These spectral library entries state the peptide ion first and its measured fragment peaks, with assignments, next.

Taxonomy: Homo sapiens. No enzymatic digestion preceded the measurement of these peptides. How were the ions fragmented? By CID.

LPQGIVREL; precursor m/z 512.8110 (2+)
173.13 34
178.25 52
183.15 26 a2
211.14 31 b2
226.12 55 internal PQ
260.20 112
321.19 25 b3-H2O
339.20 24 b3
373.28 28
396.22 42 b4
398.74 240 y7-H2O++
407.74 36 y7++
412.22 67
417.25 145 y3
446.73 84
447.26 83 b8++
448.26 30
456.27 999 y8++
480.28 32
481.32 39
492.28 39 b5-NH3
495.29 28 internal PQGIV
516.31 109 y4
552.22 36
608.38 32 b6
629.40 59 y5
633.27 25
651.29 35
676.41 95
686.42 429 y6
700.37 38
746.36 64
764.37 290
797.40 53
797.46 34 y7-NH3
811.46 96
814.48 228 y7
823.44 136
892.46 49
911.53 25 y8
Certainty: 99%

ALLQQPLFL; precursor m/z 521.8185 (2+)
151.13 246
178.25 960
264.06 26
279.17 136 y2
281.05 226
283.05 231
299.06 268
300.19 28
301.06 313
320.10 25
332.20 35
426.27 44 b4
433.27 39
448.34 999
456.27 111
471.74 39
472.24 40
485.26 31
489.31 723 y4
500.29 108
501.29 123
503.11 44
503.30 29
504.27 35
504.31 245
505.11 807
540.34 72
541.33 117
544.29 36
554.33 691 b5
609.30 33
617.37 76 y5
631.33 24
653.33 29
653.42 42
710.43 81
764.46 172 b7
782.46 34
910.52 119
911.54 223 b8
Certainty: 98%